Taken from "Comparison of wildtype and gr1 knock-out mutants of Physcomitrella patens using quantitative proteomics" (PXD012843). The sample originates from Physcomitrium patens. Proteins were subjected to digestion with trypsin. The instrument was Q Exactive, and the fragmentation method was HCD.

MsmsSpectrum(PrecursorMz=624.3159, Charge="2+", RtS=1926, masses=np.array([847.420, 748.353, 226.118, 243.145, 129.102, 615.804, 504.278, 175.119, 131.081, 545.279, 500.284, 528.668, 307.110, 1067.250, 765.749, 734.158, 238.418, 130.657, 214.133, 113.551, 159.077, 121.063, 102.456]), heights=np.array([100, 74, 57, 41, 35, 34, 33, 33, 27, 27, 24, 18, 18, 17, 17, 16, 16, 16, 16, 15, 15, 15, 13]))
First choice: SANKVDETVER, 0.99
Elemental formula: C50H86N16O21; Calculated monoisotopic mass: 1246.6153 Da; Mass error: +1.5 ppm; Backbone bonds with an ion: 5 of 10; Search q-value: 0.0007; From protein: 6-phosphogluconate dehydrogenase, decarboxylating (LOC112289741, A9U2X9); Organism: Physcomitrium patens; Neutral mass: 1246.617 Da
Fragment matches: 131.081 a2+; 159.077 b2+; 175.119 y1+; 243.145 internal NK; 500.284 b5+; 504.278 y4+; 545.279 y9++; 615.804 p-NH3++; 748.353 y6+; 847.420 y7+